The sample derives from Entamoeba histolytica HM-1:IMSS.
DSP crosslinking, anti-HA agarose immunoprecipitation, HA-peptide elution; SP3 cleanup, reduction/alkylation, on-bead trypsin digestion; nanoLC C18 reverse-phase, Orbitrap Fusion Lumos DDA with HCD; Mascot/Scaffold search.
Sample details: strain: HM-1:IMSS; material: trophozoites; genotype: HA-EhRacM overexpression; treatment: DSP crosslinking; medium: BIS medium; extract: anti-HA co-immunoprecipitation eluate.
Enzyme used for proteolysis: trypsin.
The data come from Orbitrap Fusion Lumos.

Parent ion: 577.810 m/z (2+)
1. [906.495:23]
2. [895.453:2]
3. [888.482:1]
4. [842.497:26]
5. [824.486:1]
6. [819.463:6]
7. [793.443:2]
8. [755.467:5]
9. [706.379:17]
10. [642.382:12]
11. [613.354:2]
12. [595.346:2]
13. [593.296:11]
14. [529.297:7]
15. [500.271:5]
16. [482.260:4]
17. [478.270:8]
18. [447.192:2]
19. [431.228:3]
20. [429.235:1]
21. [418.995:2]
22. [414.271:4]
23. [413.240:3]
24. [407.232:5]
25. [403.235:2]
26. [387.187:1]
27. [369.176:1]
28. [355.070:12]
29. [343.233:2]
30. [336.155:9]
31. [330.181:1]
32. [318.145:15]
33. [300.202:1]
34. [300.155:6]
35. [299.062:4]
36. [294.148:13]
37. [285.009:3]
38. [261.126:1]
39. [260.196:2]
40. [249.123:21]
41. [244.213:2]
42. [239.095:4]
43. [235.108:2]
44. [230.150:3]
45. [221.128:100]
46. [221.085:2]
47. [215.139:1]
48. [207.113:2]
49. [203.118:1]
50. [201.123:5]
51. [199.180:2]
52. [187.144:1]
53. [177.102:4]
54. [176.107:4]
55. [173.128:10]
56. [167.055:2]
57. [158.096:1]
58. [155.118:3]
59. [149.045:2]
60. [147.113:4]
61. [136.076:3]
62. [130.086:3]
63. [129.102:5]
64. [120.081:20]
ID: TFSIIDALM(ox)K - 0.99
PTMs: oxidation on M9
Elemental formula: C52H87N11O16S
Theoretical neutral mass: 1153.6053 Da
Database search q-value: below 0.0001
Species: Entamoeba histolytica
Observed mass: 1153.605 Da
Residues whose order the peaks leave open: T1-F2
Fragment annotation: 120.081 [immonium F] | 129.102 [y1-H2O+] | 130.086 [y1-NH3+] | 147.113 [y1+] | 173.128 [SI-CO internal] | 201.123 [SI internal] | 207.113 [FS-CO internal] | 221.128 [a2+] | 230.150 [y2-CH4SO+] | 235.108 [FS internal] | 249.123 [b2+] | 261.126 [LM(ox) internal] | 294.148 [y2+] | 300.155 [IDA internal] | 318.145 [b3-H2O+] | 336.155 [b3+] | 343.233 [y3-CH4SO+] | 407.232 [y3+] | 413.240 [IIDA internal] | 414.271 [y4-CH4SO+] | 429.235 [SIID internal] | 431.228 [b4-H2O+] | 447.192 [DALM(ox) internal] | 478.270 [y4+] | 529.297 [y5-CH4SO+] | 593.296 [y5+] | 642.382 [y6-CH4SO+] | 706.379 [y6+] | 755.467 [y7-CH4SO+] | 819.463 [y7+] | 842.497 [y8-CH4SO+] | 888.482 [y8-H2O+] | 906.495 [y8+]